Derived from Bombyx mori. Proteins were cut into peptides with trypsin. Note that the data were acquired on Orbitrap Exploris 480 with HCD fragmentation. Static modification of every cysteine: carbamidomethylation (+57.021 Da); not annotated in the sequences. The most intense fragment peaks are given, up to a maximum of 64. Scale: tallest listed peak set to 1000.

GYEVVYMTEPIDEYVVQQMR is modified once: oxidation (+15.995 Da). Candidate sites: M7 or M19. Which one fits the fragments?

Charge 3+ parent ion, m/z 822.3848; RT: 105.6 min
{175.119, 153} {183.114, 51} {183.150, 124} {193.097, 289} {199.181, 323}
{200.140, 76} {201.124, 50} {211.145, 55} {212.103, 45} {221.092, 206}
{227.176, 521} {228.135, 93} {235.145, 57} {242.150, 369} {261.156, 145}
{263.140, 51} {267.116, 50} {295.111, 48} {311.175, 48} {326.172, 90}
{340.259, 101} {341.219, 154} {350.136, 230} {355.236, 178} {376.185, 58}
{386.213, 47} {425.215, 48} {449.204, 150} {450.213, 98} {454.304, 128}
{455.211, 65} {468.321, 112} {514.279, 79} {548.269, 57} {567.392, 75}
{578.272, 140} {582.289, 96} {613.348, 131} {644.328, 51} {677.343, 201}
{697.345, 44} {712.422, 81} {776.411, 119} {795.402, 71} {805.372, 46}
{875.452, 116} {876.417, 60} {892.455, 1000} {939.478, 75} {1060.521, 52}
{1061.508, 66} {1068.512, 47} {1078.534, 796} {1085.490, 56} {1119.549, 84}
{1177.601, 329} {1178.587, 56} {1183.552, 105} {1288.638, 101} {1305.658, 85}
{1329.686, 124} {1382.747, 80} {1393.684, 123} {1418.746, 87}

On the basis of y(4)+ at 578.272, y(5)+ at 677.343 and y(11)+ at 1393.684, the site that fits is M19, not M7. Site assignment: M19 (GYEVVYMTEPIDEYVVQQM[Oxidation]R).

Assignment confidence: confident
Peak identities: y(1)+ (175.12), a(2)+ (193.10), b(2)+ (221.09), internal PID (326.17), b(3)+ (350.14), y(3)-CH4SO+ (386.21), b(4)+ (449.20), y(3)+ (450.21), b(5)+ (548.27), y(4)+ (578.27), y(5)-CH4SO+ (613.35), y(5)+ (677.34), y(11)++ (697.35), y(6)+ (776.41), y(7)+ (939.48), y(8)+ (1068.51), y(9)-CH4SO+ (1119.55), y(9)+ (1183.55), y(11)-CH4SO+ (1329.69), y(11)+ (1393.68)
Apparently also in the isolation window: ILLQVWPNVNSYAK, 2+, precursor 822.96. Ions: b(2)+ (227.18), b(3)+ (340.26), b(4)+ (468.32), b(5)+ (567.39), y(5)+ (582.29), y(7)+ (795.40), y(8)+ (892.46), y(9)+ (1078.53), y(10)+ (1177.60), y(11)+ (1305.66), y(12)+ (1418.75)